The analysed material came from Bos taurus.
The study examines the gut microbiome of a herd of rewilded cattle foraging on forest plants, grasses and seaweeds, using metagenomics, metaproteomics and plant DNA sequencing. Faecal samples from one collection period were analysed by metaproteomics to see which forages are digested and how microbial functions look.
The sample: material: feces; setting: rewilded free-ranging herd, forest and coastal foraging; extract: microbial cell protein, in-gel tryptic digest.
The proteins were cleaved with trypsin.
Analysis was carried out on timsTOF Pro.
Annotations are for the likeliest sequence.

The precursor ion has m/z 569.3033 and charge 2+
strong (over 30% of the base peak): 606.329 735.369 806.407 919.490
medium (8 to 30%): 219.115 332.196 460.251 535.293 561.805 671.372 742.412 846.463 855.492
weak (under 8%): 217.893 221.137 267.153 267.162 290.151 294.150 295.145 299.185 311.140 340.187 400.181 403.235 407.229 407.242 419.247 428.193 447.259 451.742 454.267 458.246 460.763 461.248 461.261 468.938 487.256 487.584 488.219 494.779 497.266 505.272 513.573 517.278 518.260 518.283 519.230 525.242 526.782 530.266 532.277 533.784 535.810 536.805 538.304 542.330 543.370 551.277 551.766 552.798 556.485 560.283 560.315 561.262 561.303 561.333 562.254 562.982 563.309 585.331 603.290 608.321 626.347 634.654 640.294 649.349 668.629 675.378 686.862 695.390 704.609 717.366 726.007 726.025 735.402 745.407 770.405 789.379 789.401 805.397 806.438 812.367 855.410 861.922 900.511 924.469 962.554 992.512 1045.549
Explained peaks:
- 294.15: y(2) +M(ox)K
- 407.23: y(3) +I
- 535.29: y(4) +Q
- 606.33: y(5) +A
- 735.37: y(6) +E
- 806.41: y(7) +A
- 919.49: y(8) +L
- 460.25: y(8)^2
- 533.78: y(9)^2 +F
- 219.12: b(2) +AF
- 332.20: b(3) +L
- 403.24: b(4) +A
- 532.28: b(5) +E
- 517.28: y(4)-H2O
- 518.26: y(4)-NH3
- 542.33: y(5)-CH4SO
- 671.37: y(6)-CH4SO
- 717.37: y(6)-H2O
- 742.41: y(7)-CH4SO
- 789.38: y(7)-NH3
- 855.49: y(8)-CH4SO
- 451.74: y(8)-NH3^2
- 400.18: int AEAQ
Candidates, best first: {"AFLAEAQIM(ox)K": "confident"}
Mods: oxidation on M9
Chemical formula: C51H84N12O15S
Theoretical neutral mass: 1136.5900 Da
Precursor mass error: +1.8 ppm
Matched intensity: 61%
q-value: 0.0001
Protein's organism: Bos taurus
Neutral mass: 1136.592 Da